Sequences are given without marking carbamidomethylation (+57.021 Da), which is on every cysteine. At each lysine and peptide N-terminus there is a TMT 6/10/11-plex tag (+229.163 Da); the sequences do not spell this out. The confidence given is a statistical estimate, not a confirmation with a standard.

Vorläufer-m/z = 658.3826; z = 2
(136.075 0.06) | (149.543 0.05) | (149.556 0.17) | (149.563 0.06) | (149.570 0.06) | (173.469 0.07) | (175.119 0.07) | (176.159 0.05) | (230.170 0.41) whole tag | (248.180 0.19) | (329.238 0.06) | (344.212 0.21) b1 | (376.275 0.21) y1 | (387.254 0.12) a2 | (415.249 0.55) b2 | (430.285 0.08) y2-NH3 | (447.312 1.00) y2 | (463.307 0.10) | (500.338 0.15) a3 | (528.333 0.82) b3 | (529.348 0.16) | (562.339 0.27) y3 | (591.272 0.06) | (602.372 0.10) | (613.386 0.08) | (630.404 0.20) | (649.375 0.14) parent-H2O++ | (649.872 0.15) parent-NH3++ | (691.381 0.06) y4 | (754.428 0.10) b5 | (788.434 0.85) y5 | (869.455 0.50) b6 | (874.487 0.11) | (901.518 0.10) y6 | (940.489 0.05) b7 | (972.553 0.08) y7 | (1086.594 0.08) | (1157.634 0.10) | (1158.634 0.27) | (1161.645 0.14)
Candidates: {"NALPEN(+0.98)AK": "99%"}
Formula: C52[13C]8H100N12[15N]2O18; Explained intensity: 73%; Cleavages seen: 7 of 7; Protein match: Putative transcriptional activator hap3 protein (CTHT_0053940, G0SBK8); Protein positions: 63-70; Protein's organism: Chaetomium thermophilum

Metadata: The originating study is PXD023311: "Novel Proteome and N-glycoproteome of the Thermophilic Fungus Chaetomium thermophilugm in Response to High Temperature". Sample: Thermochaetoides thermophila. Sample conditions: strain: CGMCC 3.17990; material: mycelium; medium: CCM medium; time: 3 days growth; temperature: 30, 50 and 55 °C mixed in one TMT set; fraction: 9. Digestion protease: trypsin. Data were collected with HCD fragmentation on Q Exactive Plus.